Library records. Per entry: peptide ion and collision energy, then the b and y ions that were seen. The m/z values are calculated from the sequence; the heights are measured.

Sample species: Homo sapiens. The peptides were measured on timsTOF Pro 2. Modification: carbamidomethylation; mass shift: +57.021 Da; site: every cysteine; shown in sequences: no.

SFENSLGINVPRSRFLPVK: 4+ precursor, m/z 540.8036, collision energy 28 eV
```text
235.108:388 b2
364.150:277 b3
550.340:570 y9²⁺
656.896:648 y11²⁺
713.438:367 y12²⁺
741.949:999 y13²⁺
798.491:574 y14²⁺
842.007:83 y15²⁺
963.550:537 y17²⁺
```

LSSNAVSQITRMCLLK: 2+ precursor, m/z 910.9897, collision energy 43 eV
```text
473.235:670 b5
787.394:746 b8
921.501:604 y7
1034.585:999 y8
1249.676:538 y10
1448.698:571 b13
```

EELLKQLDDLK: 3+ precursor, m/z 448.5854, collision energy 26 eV
```text
260.197:660 y2
430.248:882 y7²⁺
486.790:999 y8²⁺
490.251:952 y4
543.332:724 y9²⁺
603.335:473 y5
731.393:321 y6
741.414:444 b6
859.488:427 y7
972.572:403 y8
```

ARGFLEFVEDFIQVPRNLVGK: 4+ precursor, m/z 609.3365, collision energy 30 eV
```text
303.203:399 y3
337.685:175 b6²⁺
392.245:659 y7²⁺
411.219:999 b7²⁺
432.235:417 b4
460.753:515 b8²⁺
505.809:640 y9²⁺
545.319:372 b5
562.351:497 y10²⁺
635.885:524 y11²⁺
674.362:941 b6
693.399:443 y12²⁺
757.920:784 y13²⁺
783.484:574 y7
807.454:484 y14²⁺
821.430:640 b7
880.988:300 y15²⁺
882.552:367 y8
920.499:278 b8
945.510:569 y16²⁺
1010.611:331 y9
1049.542:188 b9
1123.695:103 y10
1164.568:309 b10
```